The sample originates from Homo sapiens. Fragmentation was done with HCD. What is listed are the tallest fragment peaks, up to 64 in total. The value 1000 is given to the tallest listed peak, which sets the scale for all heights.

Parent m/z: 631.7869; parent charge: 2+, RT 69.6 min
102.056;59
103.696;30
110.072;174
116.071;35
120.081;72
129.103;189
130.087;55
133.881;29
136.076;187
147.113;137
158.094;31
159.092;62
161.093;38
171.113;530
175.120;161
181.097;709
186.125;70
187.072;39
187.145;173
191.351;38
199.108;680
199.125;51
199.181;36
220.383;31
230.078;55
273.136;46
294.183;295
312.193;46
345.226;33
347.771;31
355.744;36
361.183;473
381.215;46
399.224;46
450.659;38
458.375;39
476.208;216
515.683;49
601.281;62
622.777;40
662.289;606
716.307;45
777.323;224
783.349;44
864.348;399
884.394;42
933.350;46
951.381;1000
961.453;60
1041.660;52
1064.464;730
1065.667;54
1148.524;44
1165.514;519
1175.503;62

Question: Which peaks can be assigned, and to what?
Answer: 951.381 = y8+ | 1064.464 = y9+ | 181.097 = b2-H2O+ | 199.108 = b2+ | 662.289 = y5+ | 171.113 = a2+ | 1165.514 = y10+ | 361.183 = y3+ | 864.348 = y7+ | 294.183 = b3-H2O+ | 777.323 = y6+ | 476.208 = y4+ | 175.120 = y1+ | 601.281 = b6+ | 159.092 = immonium W | 102.056 = immonium E | 312.193 = b3+ | 399.224 = b4+ | 381.215 = b4-H2O+ | 622.777 = prec-H2O++ | 187.072 = GE internal | 158.094 = y1-NH3+

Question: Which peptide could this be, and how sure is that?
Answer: PTLSSDWDGER (0.99)

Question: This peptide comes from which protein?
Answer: Ubiquitin-conjugating enzyme E2 Z (UBE2Z, Q9H832), residues 85 to 95.